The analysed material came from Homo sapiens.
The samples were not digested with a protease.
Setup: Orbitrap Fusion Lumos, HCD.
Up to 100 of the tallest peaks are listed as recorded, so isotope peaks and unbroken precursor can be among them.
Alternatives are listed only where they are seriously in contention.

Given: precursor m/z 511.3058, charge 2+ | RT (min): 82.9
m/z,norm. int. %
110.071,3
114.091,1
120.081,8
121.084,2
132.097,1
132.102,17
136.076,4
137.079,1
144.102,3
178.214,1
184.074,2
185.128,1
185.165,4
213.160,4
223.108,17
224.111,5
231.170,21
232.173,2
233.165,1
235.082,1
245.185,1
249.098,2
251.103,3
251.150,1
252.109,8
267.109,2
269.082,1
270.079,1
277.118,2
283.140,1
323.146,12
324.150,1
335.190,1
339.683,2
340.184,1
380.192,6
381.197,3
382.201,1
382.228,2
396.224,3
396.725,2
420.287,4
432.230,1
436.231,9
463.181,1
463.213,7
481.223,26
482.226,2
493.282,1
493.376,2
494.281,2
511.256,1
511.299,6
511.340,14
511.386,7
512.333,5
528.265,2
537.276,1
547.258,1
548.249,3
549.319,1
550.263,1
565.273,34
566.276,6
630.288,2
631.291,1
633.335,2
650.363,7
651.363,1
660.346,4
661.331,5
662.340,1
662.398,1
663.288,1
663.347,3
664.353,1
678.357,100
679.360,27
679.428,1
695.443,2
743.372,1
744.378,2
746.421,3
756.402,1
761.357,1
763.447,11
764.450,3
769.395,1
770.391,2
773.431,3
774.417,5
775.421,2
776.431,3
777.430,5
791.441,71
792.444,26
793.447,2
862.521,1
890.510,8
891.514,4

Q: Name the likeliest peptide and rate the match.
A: NHALELLVI
Reliability: secure

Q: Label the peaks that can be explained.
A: 110.071 is Imm-H, 114.091 is y1-H2O, 132.102 is y1, 185.128 is internal-AL, 213.160 is y2-H2O, 231.170 is y2, 232.173 is y2 M+1, 235.082 is b2-NH3, 252.109 is b2, 283.140 is b5^2, 323.146 is b3, 324.150 is b3 M+1, 339.683 is b6^2, 340.184 is b6^2 M+1, 396.224 is b7^2, 396.725 is b7^2 M+1, 436.231 is b4, 537.276 is a5, 547.258 is b5-H2O, 548.249 is b5-NH3, 565.273 is b5, 566.276 is b5 M+1, 650.363 is a6, 651.363 is a6 M+1, 660.346 is b6-H2O, 661.331 is b6-NH3, 662.340 is b6-NH3 M+1, 678.357 is b6, 679.360 is b6 M+1, 763.447 is a7, 764.450 is a7 M+1, 773.431 is b7-H2O, 774.417 is b7-NH3, 775.421 is b7-NH3 M+1, 791.441 is b7, 792.444 is b7 M+1, 793.447 is b7 M+2, 862.521 is a8, 890.510 is b8, 891.514 is b8 M+1

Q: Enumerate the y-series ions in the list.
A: y1 and y2.

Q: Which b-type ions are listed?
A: b2, b3, b4, b5, b6, b7 and b8.